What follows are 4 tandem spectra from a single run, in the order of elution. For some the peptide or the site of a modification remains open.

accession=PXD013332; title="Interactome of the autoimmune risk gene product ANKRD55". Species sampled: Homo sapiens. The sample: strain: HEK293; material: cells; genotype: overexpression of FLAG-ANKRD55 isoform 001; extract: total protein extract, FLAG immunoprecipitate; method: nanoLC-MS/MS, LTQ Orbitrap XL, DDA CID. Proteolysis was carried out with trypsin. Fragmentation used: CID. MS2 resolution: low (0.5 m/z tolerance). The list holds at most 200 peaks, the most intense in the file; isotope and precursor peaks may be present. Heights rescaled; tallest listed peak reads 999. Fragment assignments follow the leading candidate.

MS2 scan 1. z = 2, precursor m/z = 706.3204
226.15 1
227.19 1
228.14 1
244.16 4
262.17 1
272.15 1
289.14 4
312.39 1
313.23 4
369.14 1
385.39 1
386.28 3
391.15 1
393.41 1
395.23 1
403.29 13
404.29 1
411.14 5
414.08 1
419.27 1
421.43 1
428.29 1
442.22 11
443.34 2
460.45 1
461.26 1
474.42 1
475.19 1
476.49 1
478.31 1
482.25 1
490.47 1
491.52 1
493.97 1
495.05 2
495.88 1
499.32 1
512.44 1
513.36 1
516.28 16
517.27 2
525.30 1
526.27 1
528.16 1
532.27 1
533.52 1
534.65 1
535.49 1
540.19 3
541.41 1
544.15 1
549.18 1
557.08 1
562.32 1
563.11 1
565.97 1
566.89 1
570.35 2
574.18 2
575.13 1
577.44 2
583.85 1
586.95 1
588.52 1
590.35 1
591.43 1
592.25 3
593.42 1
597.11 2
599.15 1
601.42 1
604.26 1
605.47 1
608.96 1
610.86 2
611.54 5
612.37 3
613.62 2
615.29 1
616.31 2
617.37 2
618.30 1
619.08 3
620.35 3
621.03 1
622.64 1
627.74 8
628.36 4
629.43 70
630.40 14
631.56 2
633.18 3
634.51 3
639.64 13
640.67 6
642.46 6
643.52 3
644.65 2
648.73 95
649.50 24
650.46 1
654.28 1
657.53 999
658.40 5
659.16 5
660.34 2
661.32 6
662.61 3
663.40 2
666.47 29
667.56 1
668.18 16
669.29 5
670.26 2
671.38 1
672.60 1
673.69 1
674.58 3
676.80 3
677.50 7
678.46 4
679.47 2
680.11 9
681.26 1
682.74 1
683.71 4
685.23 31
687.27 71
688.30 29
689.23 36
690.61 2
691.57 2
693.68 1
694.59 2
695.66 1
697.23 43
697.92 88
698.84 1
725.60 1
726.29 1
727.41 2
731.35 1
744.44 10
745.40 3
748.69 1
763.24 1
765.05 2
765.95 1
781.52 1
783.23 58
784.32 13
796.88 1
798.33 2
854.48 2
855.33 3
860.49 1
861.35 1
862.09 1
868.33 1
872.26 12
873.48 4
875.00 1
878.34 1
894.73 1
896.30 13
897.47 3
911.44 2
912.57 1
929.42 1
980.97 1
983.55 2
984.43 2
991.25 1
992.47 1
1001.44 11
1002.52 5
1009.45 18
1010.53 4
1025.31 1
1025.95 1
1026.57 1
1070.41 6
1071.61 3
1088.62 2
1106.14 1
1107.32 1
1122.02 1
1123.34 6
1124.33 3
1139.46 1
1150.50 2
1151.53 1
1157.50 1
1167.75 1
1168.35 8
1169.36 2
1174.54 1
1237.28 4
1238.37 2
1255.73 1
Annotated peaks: y5 629.43, y5 13C 630.40, prec-H3PO4²⁺ 657.53, b6-H3PO4 685.23, prec-H2O²⁺ 697.23, b6 783.23, b6 13C 784.32
Putative peptide: S[+79.9663]RSEQDLLNNR
Est. probability: 50%
Lower-ranked matches: SRS[+79.9663]EQDLLNNR [45%]
These differ only in where the modification sits.
Protein's organism: Homo sapiens

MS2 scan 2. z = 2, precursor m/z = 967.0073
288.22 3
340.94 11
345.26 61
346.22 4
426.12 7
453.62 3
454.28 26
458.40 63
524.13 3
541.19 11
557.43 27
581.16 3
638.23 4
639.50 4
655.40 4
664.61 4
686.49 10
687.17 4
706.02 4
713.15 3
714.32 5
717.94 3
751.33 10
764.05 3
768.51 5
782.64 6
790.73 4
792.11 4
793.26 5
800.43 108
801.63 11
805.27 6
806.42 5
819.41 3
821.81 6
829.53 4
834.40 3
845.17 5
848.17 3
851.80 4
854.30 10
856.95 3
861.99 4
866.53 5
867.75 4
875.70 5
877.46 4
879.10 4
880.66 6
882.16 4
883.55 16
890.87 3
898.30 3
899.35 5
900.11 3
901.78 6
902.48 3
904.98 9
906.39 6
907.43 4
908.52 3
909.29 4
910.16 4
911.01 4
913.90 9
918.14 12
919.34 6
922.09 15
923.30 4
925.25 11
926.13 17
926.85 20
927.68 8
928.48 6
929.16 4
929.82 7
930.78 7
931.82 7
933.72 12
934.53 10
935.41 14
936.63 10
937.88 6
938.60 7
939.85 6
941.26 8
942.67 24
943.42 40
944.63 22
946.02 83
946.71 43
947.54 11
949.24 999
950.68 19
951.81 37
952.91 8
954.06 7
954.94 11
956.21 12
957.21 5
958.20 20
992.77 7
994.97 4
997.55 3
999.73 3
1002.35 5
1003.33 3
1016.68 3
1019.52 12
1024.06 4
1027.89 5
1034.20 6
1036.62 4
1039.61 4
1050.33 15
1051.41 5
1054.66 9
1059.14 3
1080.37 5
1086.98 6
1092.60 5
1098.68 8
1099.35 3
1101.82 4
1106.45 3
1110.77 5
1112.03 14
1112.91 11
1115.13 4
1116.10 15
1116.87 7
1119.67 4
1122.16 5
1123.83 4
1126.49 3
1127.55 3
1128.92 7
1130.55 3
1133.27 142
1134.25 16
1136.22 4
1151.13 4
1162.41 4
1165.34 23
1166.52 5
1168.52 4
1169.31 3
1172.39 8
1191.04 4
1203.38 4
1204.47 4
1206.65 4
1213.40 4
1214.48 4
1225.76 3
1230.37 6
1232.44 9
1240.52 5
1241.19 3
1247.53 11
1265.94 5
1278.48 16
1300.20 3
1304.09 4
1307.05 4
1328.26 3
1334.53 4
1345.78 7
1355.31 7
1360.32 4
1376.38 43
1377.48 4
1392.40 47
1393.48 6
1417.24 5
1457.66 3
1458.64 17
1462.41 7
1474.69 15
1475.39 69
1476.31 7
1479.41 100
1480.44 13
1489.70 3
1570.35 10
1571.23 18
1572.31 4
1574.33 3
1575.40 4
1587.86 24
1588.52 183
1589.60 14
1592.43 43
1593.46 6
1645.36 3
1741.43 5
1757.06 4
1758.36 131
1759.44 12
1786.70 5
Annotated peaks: y3 345.26, b4 454.28, y5 557.43, y7 800.43, y7 13C 801.63, b10 1133.27, b10 13C 1134.25, y10 1165.34, y10 13C 1166.52, b12 1376.38, b12 13C 1377.48, y12 1392.40, y12 13C 1393.48, b13 1475.39, b13 13C 1476.31, y13 1479.41, y13 13C 1480.44, b14 1588.52, b14 13C 1589.60, y14 1592.43, y14 13C 1593.46
Putative peptide: LNIISNLDC[+47.9847]VNEVIGIR
Est. probability: 75%

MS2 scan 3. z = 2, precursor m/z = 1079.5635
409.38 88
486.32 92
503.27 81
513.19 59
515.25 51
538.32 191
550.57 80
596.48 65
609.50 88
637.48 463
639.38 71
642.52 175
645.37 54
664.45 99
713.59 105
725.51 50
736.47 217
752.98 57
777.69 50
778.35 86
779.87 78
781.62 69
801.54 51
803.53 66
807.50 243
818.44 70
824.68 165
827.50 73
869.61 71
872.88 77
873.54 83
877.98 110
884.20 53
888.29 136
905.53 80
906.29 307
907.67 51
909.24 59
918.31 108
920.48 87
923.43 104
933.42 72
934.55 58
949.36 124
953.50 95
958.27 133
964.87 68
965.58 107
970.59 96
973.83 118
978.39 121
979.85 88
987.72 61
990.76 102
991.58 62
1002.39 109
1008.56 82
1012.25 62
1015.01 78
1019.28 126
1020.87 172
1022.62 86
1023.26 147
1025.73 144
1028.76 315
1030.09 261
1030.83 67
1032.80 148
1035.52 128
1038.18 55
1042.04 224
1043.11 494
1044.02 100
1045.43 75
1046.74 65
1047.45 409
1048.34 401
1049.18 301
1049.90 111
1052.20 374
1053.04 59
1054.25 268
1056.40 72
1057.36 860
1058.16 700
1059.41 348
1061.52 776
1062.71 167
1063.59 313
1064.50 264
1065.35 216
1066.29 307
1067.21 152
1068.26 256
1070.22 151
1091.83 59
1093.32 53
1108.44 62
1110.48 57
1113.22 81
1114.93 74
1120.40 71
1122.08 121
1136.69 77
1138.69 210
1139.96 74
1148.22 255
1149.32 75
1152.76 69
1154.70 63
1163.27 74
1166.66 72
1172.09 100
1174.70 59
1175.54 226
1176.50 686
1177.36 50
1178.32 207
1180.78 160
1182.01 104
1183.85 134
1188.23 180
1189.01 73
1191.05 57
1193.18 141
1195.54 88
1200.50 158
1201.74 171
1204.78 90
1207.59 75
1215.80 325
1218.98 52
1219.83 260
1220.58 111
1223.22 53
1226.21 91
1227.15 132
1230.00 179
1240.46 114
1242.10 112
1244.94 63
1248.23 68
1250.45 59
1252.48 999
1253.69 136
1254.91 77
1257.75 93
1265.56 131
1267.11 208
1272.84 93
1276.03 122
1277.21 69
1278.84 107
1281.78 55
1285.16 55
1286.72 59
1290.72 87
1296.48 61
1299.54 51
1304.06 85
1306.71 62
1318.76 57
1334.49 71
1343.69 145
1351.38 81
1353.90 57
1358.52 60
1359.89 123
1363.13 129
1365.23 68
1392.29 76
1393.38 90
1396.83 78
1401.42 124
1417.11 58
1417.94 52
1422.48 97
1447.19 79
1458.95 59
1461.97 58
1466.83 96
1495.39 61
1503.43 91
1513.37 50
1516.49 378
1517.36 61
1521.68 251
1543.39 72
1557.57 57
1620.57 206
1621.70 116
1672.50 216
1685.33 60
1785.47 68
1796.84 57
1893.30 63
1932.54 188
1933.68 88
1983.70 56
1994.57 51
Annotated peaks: b4 486.32, a5 515.25, y5 637.48, b8-H2O 888.29, b8 906.29, y8 920.48, b10-NH3 1093.32, b10 1110.48, y10 1195.54, y11 1252.48, b12-NH3 1334.49, b12 1351.38, b13 1422.48, y13 1516.49, y13 13C 1517.36, b14 1521.68, b15 1620.57, b15 13C 1621.70, y15 1672.50, b18 1983.70
Putative peptide: KPFLGVC[+47.9847]LGM[+15.9949]QLAVVEFSR
Est. probability: 85%
Share of listed intensity explained: 14% | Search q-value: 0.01 | Protein's organism: Homo sapiens

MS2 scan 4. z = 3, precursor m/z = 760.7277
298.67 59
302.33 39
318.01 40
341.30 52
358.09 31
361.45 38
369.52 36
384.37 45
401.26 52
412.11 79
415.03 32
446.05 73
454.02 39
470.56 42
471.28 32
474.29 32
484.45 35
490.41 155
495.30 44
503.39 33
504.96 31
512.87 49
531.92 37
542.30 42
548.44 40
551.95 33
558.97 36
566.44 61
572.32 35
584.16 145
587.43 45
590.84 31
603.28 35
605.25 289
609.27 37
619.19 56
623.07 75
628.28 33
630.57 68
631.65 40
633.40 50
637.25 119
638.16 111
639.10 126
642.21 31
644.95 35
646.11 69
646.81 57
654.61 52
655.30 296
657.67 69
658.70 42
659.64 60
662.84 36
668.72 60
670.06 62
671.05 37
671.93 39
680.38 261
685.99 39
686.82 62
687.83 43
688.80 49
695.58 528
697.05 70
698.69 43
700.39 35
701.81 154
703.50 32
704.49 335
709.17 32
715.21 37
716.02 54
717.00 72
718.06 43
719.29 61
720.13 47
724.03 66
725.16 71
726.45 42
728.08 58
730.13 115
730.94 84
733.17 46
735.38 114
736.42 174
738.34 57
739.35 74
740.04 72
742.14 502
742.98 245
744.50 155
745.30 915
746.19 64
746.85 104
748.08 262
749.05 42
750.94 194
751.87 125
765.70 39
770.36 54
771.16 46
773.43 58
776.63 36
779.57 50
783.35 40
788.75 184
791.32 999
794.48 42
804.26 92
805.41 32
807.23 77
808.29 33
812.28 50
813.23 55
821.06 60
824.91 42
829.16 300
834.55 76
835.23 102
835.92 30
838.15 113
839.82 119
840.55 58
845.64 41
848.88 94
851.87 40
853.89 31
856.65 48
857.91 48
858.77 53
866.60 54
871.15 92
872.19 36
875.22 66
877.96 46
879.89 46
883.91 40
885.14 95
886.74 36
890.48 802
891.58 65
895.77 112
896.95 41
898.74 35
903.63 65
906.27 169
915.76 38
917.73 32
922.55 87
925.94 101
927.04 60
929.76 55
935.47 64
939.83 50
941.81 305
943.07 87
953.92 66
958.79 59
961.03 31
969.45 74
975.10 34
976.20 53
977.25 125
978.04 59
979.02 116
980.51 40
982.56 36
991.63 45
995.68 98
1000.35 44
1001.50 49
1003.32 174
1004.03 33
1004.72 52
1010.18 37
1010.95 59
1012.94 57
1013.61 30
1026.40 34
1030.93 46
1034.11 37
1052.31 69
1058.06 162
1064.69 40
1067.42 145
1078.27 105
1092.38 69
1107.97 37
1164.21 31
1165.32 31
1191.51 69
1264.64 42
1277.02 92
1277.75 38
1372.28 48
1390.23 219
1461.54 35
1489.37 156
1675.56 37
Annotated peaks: b4 412.11, y4 490.41, b6 584.16, y5 605.25, b7-H2O 637.25, b13²⁺ 639.10, b7 655.30, b14²⁺ 695.58, y6 704.49, b15-H2O²⁺ 736.42, b8 742.14, b8 13C 742.98, b15²⁺ 745.30, b16²⁺ 788.75, y7 791.32, y16-H2O²⁺ 839.82, y16²⁺ 848.88, y8 890.48, y8 13C 891.58, b18²⁺ 895.77, y18-H2O²⁺ 925.94, y9 1003.32, b21²⁺ 1067.42
Putative peptide: INALTAASEAAC[+47.9847]LIVSVDETIK
Est. probability: 85%
Share of listed intensity explained: 38% | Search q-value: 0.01 | Protein's organism: Homo sapiens